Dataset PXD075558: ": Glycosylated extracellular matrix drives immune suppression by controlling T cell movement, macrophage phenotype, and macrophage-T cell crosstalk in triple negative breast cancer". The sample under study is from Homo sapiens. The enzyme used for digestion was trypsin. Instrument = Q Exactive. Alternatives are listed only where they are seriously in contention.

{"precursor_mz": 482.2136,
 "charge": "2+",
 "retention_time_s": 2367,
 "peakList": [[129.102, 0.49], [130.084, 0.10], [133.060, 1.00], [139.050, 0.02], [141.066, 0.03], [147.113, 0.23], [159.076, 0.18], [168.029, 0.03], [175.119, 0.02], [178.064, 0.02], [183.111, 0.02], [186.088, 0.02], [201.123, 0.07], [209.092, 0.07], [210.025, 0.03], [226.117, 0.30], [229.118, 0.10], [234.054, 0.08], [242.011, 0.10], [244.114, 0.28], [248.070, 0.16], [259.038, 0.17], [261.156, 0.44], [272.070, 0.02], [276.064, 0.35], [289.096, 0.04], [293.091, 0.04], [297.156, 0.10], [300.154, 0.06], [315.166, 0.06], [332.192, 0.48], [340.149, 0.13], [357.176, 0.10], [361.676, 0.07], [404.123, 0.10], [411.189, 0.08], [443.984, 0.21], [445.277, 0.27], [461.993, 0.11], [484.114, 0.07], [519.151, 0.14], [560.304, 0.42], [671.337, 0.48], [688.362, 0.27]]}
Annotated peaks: y1-H2O at 129.102 | y1-NH3 at 130.084 | y1 at 147.113 | internal AN at 186.088 | internal DI-CO at 201.123 | internal DI at 229.118 | a2 at 248.070 | y2 at 261.156 | b2 at 276.064 | internal C(cam)Q at 289.096 | internal DIA at 300.154 | y3-NH3 at 315.166 | y3 at 332.192 | internal QDI at 357.176 | b3 at 404.123 | y4 at 445.277 | b4 at 519.151 | y5 at 560.304 | y6-NH3 at 671.337 | y6 at 688.362
Hits: {"DC(cam)QDIANK": "confident"}
PTMs: carbamidomethylation on C2 | Mass error: -0.1 ppm | Share of listed intensity explained: 58% | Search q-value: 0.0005 | Species: Homo sapiens